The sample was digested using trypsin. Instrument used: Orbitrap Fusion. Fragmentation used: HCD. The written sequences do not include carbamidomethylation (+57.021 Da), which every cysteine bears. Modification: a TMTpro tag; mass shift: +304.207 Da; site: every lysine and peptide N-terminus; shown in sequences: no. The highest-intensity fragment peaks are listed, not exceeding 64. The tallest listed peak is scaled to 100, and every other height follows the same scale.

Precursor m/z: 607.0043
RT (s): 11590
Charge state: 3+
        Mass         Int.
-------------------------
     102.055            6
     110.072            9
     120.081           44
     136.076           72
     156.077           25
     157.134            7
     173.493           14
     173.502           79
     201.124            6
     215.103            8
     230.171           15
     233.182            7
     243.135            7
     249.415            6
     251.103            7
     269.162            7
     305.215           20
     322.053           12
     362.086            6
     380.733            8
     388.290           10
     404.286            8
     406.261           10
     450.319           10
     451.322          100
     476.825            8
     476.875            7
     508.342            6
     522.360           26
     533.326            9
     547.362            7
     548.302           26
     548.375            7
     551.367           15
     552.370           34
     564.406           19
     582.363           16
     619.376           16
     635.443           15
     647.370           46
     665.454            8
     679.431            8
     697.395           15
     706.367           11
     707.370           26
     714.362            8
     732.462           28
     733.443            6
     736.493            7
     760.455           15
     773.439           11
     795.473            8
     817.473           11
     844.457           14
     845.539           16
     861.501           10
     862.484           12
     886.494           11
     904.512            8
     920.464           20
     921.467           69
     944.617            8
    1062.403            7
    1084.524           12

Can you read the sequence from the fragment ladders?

From precursor m/z 607.0043 and charge 3+, the neutral mass comes to 1817.991 Da.

The y ladder begins at 19.018 (water plus a proton) and is read from the C-terminus:
y1 451.322: +432.304 = K(+304.21)
y2 582.363: +131.041 = M
y3 697.395: +115.032 = D
y4 844.457: +147.062 = F
Step from the final y ion to the whole peptide (MH+): 974.54 = a gap that this step does not resolve

b series (read from the N-terminus; start 1.007, a proton):
b2 548.302: +547.295 = a gap, perhaps D + Q, or E + N, or G + W, after taking off the terminal +304.21
b3 647.370: +99.068 = V
b4 760.455: +113.085 = L/I
b5 817.473: +57.018 = G
b6 904.512: +87.039 = S

Joining the ladders at b 904.512 and y 844.457: 71.04 = A

Partial sequence: [547.295]VLGSAFDMK. Any L could be I.

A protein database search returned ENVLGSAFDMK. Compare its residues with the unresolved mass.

Gap 547.295 -> (+304.21)-EN (547.293)
Its calculated mass is 1817.984 Da, and the precursor gives 1817.991.

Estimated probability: 0.99
Annotation:
102.055: immonium E
120.081: immonium F
305.215: tag ion
406.261: a1
451.322: y1
548.302: b2
582.363: y2
619.376: a3
647.370: b3
697.395: y3
732.462: a4
760.455: b4
817.473: b5
844.457: y4
886.494: b6-H2O
904.512: b6